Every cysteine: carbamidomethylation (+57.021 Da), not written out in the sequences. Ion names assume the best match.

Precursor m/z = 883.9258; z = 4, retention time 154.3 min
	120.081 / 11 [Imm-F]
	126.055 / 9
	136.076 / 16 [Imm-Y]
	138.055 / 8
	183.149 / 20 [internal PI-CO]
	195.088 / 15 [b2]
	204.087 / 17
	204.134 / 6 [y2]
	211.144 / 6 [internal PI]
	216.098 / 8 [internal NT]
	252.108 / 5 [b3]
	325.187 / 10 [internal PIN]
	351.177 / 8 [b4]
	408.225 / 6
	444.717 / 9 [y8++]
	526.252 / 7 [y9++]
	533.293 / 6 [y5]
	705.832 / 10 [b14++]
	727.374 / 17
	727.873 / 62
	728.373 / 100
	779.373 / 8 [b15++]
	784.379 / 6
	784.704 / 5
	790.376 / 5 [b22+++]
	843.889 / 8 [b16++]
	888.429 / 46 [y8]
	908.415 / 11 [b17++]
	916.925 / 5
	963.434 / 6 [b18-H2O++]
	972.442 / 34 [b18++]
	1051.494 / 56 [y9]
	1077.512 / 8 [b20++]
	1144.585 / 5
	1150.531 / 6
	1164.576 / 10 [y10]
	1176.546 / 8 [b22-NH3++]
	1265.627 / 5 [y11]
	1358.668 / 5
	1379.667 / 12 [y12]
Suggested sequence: GHGVSEEDKGFGPIFEEQPINTIYPEESLEGK
Confidence: fairly high, 90%
Other candidates: none close
Modified residues: none
Molecular formula: C157H234N38O55
Calculated mass: 3531.6682 Da
Precursor mass error: +1.7 ppm
Bonds covered: 15 of 31
From protein: Contactin-1 (CNTN1, Q12860)

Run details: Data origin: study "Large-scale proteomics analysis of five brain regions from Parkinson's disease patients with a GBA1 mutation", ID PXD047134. The biological material was derived from Homo sapiens. The sample: material: brain tissue; clinical group: idiopathic Parkinson's disease. The protease here was trypsin. For these measurements the instrument was Q Exactive HF and fragmentation was done by HCD.